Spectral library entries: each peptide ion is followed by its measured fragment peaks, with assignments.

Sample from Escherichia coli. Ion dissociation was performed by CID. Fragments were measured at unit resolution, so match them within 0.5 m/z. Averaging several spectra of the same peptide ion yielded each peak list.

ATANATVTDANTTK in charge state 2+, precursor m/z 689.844
248.30 2
323.20 2
340.10 3 = b4-H2O
341.10 2
349.10 6 = y3
358.10 4 = b4
366.20 2
384.20 2
394.30 5
411.10 9 = b5-H2O
412.00 8
413.20 2
422.20 2
423.30 3
429.20 13 = b5
430.30 3 = b5 isotope
439.40 2
440.20 3
446.30 2
457.20 2
463.20 9 = y4
475.30 4
477.20 2
494.10 4
495.20 9
502.40 2
512.10 10 = b6-H2O
513.20 11 = b6-NH3
530.10 6
534.30 12 = y5
535.30 2 = y5 isotope
541.30 2
559.40 7
560.10 3
568.20 3
576.20 2
583.00 2
586.30 4
593.40 8
594.50 25
595.30 12
598.90 2
600.80 2
603.90 9 = y12^2+
611.20 32 = b7-H2O
612.20 20
613.30 3
627.90 4
629.30 17 = b7
630.20 4 = b7 isotope
631.20 2
636.80 4
641.50 3
645.40 3
646.30 2
649.20 27 = y6
650.40 9
654.20 3
655.00 2
659.00 3
659.50 2
663.20 6
664.00 3
671.70 27
672.10 81
673.00 24
680.90 8 = p-H2O^2+
712.20 6
713.30 4
730.30 3 = b8
732.30 4 = y7-H2O
733.30 4 = y7-NH3
750.30 100 = y7
751.30 25 = y7 isotope
827.20 3
831.30 2 = y8-H2O
845.20 5
849.30 46 = y8
850.30 14 = y8 isotope
898.30 4 = b10-H2O
899.30 3
916.30 3 = b10
932.40 4 = y9-H2O
933.50 3
950.40 65 = y9
951.40 21 = y9 isotope
1003.40 4 = y10-H2O
1004.30 2 = y10-H2O isotope
1021.40 13 = y10
1022.50 6 = y10 isotope
1030.30 3
1113.20 2
1114.50 2 = b12-NH3
1131.40 3 = b12
1135.40 8 = y11
1136.60 4 = y11 isotope
1206.50 3 = y12
1214.50 2 = b13-H2O
1215.40 2
1232.50 2 = b13
Confidence: 0.99